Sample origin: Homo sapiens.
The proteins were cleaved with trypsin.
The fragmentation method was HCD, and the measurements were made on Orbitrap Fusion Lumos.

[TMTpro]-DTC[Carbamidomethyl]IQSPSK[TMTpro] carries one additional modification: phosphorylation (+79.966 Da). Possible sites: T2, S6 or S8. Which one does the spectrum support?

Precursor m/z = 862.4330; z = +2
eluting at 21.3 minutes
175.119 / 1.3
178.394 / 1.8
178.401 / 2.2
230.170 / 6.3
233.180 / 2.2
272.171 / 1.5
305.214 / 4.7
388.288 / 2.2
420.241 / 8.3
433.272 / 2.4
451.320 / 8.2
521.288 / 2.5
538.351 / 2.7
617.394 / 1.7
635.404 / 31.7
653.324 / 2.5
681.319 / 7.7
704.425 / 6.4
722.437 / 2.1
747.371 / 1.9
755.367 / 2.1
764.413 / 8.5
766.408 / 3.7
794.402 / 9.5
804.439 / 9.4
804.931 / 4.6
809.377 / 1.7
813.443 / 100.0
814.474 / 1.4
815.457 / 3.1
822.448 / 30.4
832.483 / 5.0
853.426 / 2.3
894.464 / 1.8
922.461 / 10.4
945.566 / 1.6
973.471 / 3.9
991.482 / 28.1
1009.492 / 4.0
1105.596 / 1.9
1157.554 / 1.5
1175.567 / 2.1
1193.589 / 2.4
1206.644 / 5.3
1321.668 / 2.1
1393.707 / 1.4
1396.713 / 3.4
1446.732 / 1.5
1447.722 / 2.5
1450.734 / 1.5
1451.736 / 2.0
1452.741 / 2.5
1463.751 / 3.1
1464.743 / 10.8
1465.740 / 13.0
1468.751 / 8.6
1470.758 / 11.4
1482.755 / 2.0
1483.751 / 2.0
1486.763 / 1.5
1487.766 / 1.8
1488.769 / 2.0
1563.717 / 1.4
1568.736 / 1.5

The position is S6, as in [TMTpro]-DTC[Carbamidomethyl]IQS[Phospho]PSK[TMTpro]. y2 at 538.351 and y3 at 635.404 will fit S6 but will not fit S8. Modification at S6 explains b3 at 681.319, b4 at 794.402 and b5 at 922.461; modification at T2 does not.

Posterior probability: 99%
Fragment assignments: y1 = 451.320, y2 = 538.351, y3 = 635.404, b1 = 420.241, b2 = 521.288, b3 = 681.319, b4 = 794.402, b5 = 922.461, y3-H2O = 617.394, y4-H3PO4 = 704.425, y5-H3PO4 = 832.483, y6-H3PO4 = 945.566, y7-H3PO4 = 1105.596, y8-H3PO4 = 1206.644, b6-H3PO4 = 991.482, b8-H3PO4 = 1175.567, a3 = 653.324, a4 = 766.408, a5 = 894.464, parent-H3PO4++ = 813.443, parent-H2O++ = 853.426, intact tag = 305.214